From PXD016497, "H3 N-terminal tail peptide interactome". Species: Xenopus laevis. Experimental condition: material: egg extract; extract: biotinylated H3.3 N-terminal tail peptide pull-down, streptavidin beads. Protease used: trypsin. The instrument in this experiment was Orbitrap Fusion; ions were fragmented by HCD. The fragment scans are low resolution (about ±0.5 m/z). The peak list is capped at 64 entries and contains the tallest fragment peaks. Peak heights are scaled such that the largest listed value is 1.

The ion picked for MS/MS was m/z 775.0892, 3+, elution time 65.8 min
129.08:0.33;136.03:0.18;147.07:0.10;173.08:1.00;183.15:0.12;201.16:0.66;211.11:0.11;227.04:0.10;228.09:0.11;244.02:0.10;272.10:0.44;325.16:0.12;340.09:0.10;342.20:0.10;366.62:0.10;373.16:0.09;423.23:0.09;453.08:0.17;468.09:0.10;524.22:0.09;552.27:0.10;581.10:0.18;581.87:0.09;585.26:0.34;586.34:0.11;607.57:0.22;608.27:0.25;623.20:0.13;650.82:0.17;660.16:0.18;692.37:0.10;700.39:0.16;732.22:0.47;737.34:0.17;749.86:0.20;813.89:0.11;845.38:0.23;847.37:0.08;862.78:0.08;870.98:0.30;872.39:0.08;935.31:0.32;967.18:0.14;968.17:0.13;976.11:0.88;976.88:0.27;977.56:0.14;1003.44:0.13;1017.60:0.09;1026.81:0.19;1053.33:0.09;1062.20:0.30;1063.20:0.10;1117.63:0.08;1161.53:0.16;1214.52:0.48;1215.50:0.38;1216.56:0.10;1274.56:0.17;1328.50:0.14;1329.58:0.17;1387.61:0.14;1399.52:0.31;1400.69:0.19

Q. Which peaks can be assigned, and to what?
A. 585.26 [y6], 732.22 [y7], 366.62 [y7++], 845.38 [y8], 423.23 [y8++], 1003.44 [y10], 1117.63 [y11], 1214.52 [y12], 608.27 [y12++], 1328.50 [y13], 1399.52 [y14], 700.39 [y14++], 749.86 [y15++], 813.89 [y16++], 870.98 [y17++], 581.10 [y17+++], 976.11 [y19++], 1062.20 [y21++], 201.16 [b2], 373.16 [b4], 862.78 [y17-NH3++], 173.08 [a2], 244.02 [a3], 272.10 [y2 or b3], 1017.60 [b21-H2O++ or y20-H2O++], 1026.81 [y20++ or b21++], 586.34 [y6 M+1], 1215.50 [y12 M+1], 1400.69 [y14 M+1]

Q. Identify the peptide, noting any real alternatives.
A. TVATPLNQVANPNSAIFGGAKPR 99%

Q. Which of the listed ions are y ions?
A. y6, y7, y8, y10, y11, y12, y13, y14, y15, y16, y17, y19 and y21.

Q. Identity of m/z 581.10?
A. You are looking at y17+++ at m/z 581.10, which corresponds to the last 17 residues (NQVANPNSAIFGGAKPR), charge 3+.

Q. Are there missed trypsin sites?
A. There are none.

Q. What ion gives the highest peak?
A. The identity of the m/z 173.08 peak is a2: the first 2 residues (TV), charge 1+, minus CO.